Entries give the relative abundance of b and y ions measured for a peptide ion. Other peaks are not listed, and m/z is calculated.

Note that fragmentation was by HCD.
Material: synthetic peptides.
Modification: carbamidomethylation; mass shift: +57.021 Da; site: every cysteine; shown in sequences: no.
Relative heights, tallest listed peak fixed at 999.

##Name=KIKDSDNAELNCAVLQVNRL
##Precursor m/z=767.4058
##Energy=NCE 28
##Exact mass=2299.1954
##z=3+
242.1863;40 [b2]
288.2030;50 [y2]
371.7321;50 [y6++]
402.2459;240 [y3]
436.7273;50 [b8++]
501.2485;130 [b9++]
501.3144;340 [y4]
557.7906;90 [b10++]
614.8120;170 [b11++]
629.3729;689 [y5]
694.8274;150 [b12++]
730.3459;200 [b13++]
742.4570;999 [y6]
779.8801;240 [b14++]
801.4101;80 [b7]
836.4222;80 [b15++]
841.5254;549 [y7]
872.4472;90 [b8]
912.5625;360 [y8]
1001.4898;160 [b9]
1072.5931;180 [y9]
1114.5739;100 [b10]
1186.6361;90 [y10]

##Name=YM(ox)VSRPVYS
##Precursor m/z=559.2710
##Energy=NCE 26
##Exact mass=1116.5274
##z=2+
106.0499;50 [y1]
269.1132;220 [y2]
311.1060;440 [b2]
327.1574;10 [b5++]
375.6838;20 [b6++]
410.1744;100 [b3]
425.2180;210 [b7++]
465.2344;70 [y4]
477.7393;80 [y8++]
497.2065;10 [b4]
506.7497;280 [b8++]
621.3355;50 [y5]
653.3076;120 [b5]
708.3675;390 [y6]
807.4359;999 [y7]
849.4287;330 [b7]
954.4713;100 [y8]
1012.4921;60 [b8]

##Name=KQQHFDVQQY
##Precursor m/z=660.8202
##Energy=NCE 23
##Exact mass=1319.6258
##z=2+
182.0812;90 [y1]
310.1397;330 [y2]
385.2194;50 [b3]
438.1983;80 [y3]
442.2247;50 [b7++]
506.2540;250 [b8++]
522.2783;110 [b4]
570.2833;999 [b9++]
652.2937;699 [y5]
669.3467;100 [b5]
784.3737;80 [b6]
883.4421;320 [b7]
936.4210;50 [y7]
1011.5007;539 [b8]

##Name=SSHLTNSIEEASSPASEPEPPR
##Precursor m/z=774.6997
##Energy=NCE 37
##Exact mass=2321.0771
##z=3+
175.1190;120 [y1]
272.1717;50 [y2]
312.1302;260 [b3]
369.2245;929 [y3]
425.2143;180 [b4]
485.2354;70 [b9++]
490.2458;80 [y9++]
498.2671;40 [y4]
526.2620;160 [b5]
595.3198;909 [y5]
640.3049;120 [b6]
724.3624;110 [y6]
727.3369;360 [b7]
811.3945;350 [y7]
840.4210;140 [b8]
882.4316;250 [y8]
969.4636;200 [b9]
979.4843;999 [y9]
1066.5164;160 [y10]
1098.5062;130 [b10]
1153.5483;250 [y11]
1169.5433;50 [b11]

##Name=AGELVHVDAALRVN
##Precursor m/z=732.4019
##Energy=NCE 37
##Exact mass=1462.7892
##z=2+
129.0659;200 [b2]
133.0608;80 [y1]
232.1292;40 [y2]
258.1085;999 [b3]
371.1925;440 [b4]
388.2303;40 [y3]
470.2609;80 [b5]
497.7751;410 [y9++]
501.3144;40 [y4]
547.3093;30 [y10++]
572.3515;80 [y5]
603.8513;20 [y11++]
607.3198;230 [b6]
616.8409;30 [b12++]
643.3886;569 [y6]
706.3882;90 [b7]
758.4155;729 [y7]
821.4152;30 [b8]
857.4839;669 [y8]
892.4523;40 [b9]
963.4894;40 [b10]
994.5428;729 [y9]
1076.5735;50 [b11]
1093.6113;220 [y10]
1206.6953;30 [y11]

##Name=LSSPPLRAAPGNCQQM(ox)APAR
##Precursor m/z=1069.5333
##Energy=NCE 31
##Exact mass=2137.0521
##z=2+
175.1190;702 [y1]
343.2088;702 [y3]
414.2459;567 [y4]
689.3399;135 [y6]
751.4461;621 [b7]
772.3644;135 [y14++]
822.4832;270 [b8]
893.5203;999 [b9]
925.9592;999 [y17++]
969.4753;189 [y18++]
1161.6375;378 [b12]
1245.5463;864 [y11]
1316.5834;270 [y12]
1321.6681;135 [b13]
1387.6205;459 [y13]
1449.7267;351 [b14]
1577.7853;351 [b15]
1795.8578;270 [b17]

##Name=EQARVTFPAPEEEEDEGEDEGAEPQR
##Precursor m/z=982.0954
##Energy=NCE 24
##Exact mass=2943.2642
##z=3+
175.1190;80 [y1]
258.1085;30 [b2]
303.1775;20 [y2]
400.2303;999 [y3]
465.2456;20 [b8++]
485.2467;20 [b4]
500.7642;30 [b9++]
529.2729;270 [y4]
549.2905;20 [b10++]
584.3151;50 [b5]
600.3100;70 [y5]
608.7574;10 [y11++]
613.8118;20 [b11++]
657.3315;280 [y6]
666.2709;10 [y12++]
678.3331;20 [b12++]
685.3628;180 [b6]
742.8544;40 [b13++]
786.3741;140 [y7]
807.3757;30 [b14++]
832.4312;569 [b7]
864.8892;30 [b15++]
901.4010;260 [y8]
929.4105;70 [b16++]
957.9213;30 [b17++]
972.8825;390 [y17++]
1000.5211;779 [b9]
1008.4011;10 [y18++]
1022.4425;50 [b18++]
1030.4436;80 [y9]
1056.9275;200 [y19++]
1079.9561;20 [b19++]
1087.4651;330 [y10]
1130.4617;70 [y20++]
1144.4773;40 [b20++]
1172.9880;20 [b21++]
1208.5066;50 [b22++]
1216.5077;110 [y11]
1226.6165;70 [b11]
1273.0278;90 [b23++]
1331.5345;150 [y12]
1344.0889;10 [y24++]
1355.6591;50 [b12]
1460.5771;70 [y13]
1484.7015;40 [b13]
1589.6198;40 [y14]
1613.7441;30 [b14]
1718.6624;20 [y15]
1728.7711;20 [b15]
1857.8137;10 [b16]
1944.7577;20 [y17]

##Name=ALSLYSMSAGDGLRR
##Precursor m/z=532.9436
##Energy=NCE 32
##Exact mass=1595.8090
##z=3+
175.1190;60 [y1]
185.1284;120 [b2]
251.1664;60 [y4++]
272.1605;70 [b3]
416.2252;10 [y8++]
481.7455;50 [y9++]
501.3256;130 [y4]
525.2615;270 [y10++]
606.7932;569 [y11++]
663.3351;200 [y12++]
706.8512;999 [y13++]
763.3932;40 [y14++]

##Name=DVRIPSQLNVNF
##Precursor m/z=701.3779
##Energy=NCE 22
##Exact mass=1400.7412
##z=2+
166.0863;190 [y1]
215.1026;40 [b2]
280.1292;789 [y2]
371.2037;150 [b3]
379.1976;160 [y3]
398.7192;20 [b7++]
455.2613;110 [b8++]
484.2878;519 [b4]
493.2405;130 [y4]
512.2827;539 [b9++]
561.8170;879 [b10++]
581.3406;40 [b5]
594.3302;20 [y10++]
606.3246;70 [y5]
618.8384;280 [b11++]
668.3726;70 [b6]
734.3832;30 [y6]
796.4312;280 [b7]
821.4152;20 [y7]
909.5153;460 [b8]
918.4680;310 [y8]
1023.5582;500 [b9]
1031.5520;50 [y9]
1122.6266;999 [b10]
1187.6531;40 [y10]

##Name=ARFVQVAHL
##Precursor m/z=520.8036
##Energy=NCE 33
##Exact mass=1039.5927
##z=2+
132.1019;20 [y1]
228.1455;10 [b2]
269.1608;410 [y2]
301.6741;70 [b5++]
340.1979;70 [y3]
351.2083;50 [b6++]
375.2139;10 [b3]
386.7269;20 [b7++]
439.2664;10 [y4]
455.2563;160 [b8++]
474.2823;30 [b4]
567.3250;20 [y5]
602.3409;180 [b5]
666.3933;20 [y6]
701.4093;250 [b6]
772.4464;999 [b7]
813.4617;20 [y7]
909.5054;30 [b8]

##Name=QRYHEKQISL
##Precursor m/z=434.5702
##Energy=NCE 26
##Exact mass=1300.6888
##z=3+
110.0706;30 [imm(H)]
132.1019;669 [y1]
219.1339;699 [y2]
285.1670;60 [b2]
293.1483;150 [b4++]
357.6695;100 [b5++]
421.7170;180 [b6++]
427.7402;20 [y7++]
448.2303;60 [b3]
460.2766;20 [y4]
485.7463;869 [b7++]
509.2718;20 [y8++]
542.2883;869 [b8++]
585.2892;210 [b4]
585.8044;999 [b9++]
587.3224;40 [y9++]
588.3715;80 [y5]
714.3318;170 [b5]
717.4141;80 [y6]
842.4268;80 [b6]
970.4854;30 [b7]